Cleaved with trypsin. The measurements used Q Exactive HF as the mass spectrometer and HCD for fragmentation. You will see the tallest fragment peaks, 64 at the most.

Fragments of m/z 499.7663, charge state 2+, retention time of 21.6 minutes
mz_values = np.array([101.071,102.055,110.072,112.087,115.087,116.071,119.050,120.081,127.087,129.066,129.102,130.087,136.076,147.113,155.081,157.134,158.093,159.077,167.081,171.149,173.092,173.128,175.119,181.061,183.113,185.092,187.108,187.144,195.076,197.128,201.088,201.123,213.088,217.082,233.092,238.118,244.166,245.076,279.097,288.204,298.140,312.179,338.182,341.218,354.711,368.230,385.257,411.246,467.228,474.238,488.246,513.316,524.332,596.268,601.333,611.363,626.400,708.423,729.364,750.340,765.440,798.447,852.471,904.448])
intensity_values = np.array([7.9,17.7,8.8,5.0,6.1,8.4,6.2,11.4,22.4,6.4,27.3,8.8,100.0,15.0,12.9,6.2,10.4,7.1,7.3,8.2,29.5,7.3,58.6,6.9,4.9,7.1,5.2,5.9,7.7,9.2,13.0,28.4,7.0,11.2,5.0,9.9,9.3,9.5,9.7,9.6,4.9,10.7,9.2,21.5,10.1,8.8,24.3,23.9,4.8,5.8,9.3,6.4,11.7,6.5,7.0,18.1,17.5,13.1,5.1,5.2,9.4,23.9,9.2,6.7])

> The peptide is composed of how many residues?
9 residues long.

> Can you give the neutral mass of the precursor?
The neutral mass is 997.518 Da, from (m/z − 1.00728) × 2.

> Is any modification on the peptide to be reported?
None.

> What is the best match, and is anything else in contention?
#1 AEGDIQPLR - 99%

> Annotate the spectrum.
imm(Q)	101.07
imm(E)	102.06
imm(R-NH3)	112.09
y1-NH3	158.09
a2	173.09
y1	175.12
b2	201.09
y2	288.20
y3-NH3	368.23
y3	385.26
y4	513.32
b6-H2O	596.27
y5	626.40
y7	798.45

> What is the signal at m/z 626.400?
The peak at m/z 626.400 comes from y5, that is, the last 5 residues (IQPLR), charge 1+.

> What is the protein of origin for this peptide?
Porphobilinogen deaminase, chloroplastic (PTTT1_LOCUS54484, A0A8J9TGU4), residues 2 to 10.

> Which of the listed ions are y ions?
y1, y2, y3, y4, y5 and y7.